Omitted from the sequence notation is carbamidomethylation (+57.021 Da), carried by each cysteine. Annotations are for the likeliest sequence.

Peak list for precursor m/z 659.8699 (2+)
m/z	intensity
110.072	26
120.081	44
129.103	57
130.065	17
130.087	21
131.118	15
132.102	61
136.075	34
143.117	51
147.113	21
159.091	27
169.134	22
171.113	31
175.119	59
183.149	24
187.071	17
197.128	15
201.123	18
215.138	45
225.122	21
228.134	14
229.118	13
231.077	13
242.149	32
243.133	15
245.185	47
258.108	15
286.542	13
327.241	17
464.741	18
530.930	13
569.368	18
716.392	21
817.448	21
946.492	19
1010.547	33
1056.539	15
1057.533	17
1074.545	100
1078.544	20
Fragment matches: 132.102: y1 | 245.185: y2 | 327.241: b3 | 569.368: b5 | 716.392: b6 | 817.448: b7 | 946.492: b8 | 1074.545: b10 | 464.741: b8-18^2 | 1010.547: b10-64 | 1056.539: b10-18 | 1057.533: b10-17 | 242.149: int(AGL) | 258.108: int(EAG)
Top candidate: KVVELM[+15.9949]TEAGLL
Probability correct: 99%
Theoretical neutral mass: 1317.7214 Da | Mass error: +2.9 ppm | Bonds covered: 7 of 11 | Neutral mass: 1317.725 Da

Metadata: Peptides were generated by digestion with trypsin. Instrument used: Q Exactive. Fragmentation used: HCD.